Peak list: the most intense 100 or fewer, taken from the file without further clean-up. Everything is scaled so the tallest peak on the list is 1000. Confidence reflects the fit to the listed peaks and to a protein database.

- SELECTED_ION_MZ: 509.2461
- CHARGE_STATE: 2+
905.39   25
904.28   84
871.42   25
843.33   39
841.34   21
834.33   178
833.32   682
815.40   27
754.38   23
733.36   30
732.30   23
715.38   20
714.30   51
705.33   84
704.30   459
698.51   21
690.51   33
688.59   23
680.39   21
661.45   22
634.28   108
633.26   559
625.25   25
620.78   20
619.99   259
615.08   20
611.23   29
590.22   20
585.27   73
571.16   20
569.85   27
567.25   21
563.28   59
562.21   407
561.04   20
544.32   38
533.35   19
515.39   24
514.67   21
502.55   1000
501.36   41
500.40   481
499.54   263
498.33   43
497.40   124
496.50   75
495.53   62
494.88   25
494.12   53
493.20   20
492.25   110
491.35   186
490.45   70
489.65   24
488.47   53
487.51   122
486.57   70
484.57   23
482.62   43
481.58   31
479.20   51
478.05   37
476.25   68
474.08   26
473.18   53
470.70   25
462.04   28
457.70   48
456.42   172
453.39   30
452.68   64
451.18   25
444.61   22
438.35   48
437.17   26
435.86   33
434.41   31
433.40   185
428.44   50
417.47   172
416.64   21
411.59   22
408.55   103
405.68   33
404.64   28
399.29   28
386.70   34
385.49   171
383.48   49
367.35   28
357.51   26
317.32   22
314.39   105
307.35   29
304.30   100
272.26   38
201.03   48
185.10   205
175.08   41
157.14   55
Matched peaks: 175.08 is y1, 185.10 is b2, 304.30 is y2, 314.39 is b3, 417.47 is y7++, 433.40 is y3, 434.41 is y3 iso1, 456.42 is b5, 500.40 is p-H2O++, 562.21 is y4, 563.28 is y4 iso1, 567.25 is b6-H2O, 585.27 is b6, 633.26 is y5, 634.28 is y5 iso1, 704.30 is y6, 705.33 is y6 iso1, 714.30 is b7, 715.38 is b7 iso1, 833.32 is y7, 834.33 is y7 iso1, 843.33 is b8, 904.28 is y8, 905.39 is y8 iso1
Top hit: LAEAAEEER, probability 0.99
Formula: C41H68N12O18; Calculated monoisotopic mass: 1016.4775 Da; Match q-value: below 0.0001; Species: Bemisia tabaci

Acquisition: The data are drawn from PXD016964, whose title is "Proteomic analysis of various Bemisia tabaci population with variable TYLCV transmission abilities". The sample was prepared from Bemisia tabaci. Experimental condition: material: whole adult insects; medium: cotton seedlings. The proteins had been digested by trypsin. Data acquired on LTQ Orbitrap Velos. Fragment masses are of low resolution, good to about 0.5 m/z.